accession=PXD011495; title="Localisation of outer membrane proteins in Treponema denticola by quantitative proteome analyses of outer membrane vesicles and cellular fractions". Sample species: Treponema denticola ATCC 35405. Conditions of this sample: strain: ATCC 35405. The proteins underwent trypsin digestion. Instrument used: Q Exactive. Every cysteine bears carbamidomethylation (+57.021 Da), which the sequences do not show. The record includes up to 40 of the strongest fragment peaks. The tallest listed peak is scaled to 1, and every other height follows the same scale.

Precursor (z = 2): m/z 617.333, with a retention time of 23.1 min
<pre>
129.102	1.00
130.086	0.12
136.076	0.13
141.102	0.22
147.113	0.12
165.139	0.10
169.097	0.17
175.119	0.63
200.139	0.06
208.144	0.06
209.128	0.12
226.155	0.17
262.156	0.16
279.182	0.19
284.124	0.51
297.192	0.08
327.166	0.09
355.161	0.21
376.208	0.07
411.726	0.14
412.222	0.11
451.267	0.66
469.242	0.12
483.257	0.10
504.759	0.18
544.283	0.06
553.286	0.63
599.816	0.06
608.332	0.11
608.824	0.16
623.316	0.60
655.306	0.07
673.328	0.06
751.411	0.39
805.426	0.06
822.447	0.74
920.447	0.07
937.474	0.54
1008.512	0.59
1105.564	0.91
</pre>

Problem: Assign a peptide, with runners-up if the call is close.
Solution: KPADAKGDYIR
Probability: 99%
Alternative assignments: none close

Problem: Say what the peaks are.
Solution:
- y1, 175.119
- y3, 451.267
- y5, 623.316
- y6, 751.411
- y6²⁺, 376.208
- y7, 822.447
- y7²⁺, 411.726
- y8, 937.474
- y8²⁺, 469.242
- y9, 1008.512
- y9²⁺, 504.759
- y10, 1105.564
- y10²⁺, 553.286
- b2, 226.155
- b3, 297.192
- b4, 412.222
- b5, 483.257
- y7-NH3, 805.426
- y8-NH3, 920.447
- y10-H2O²⁺, 544.283
- b2-H2O, 208.144
- b2-NH3, 209.128
- b3-H2O, 279.182
- p-H2O²⁺, 608.332
- p-NH3²⁺, 608.824
- PA-CO internal, 141.102
- PA internal, 169.097
- AK internal, 200.139
- PAD internal, 284.124
- PADA internal, 355.161
- immonium Y, 136.076

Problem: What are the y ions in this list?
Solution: y1, y3, y5, y6, y7, y8, y9 and y10.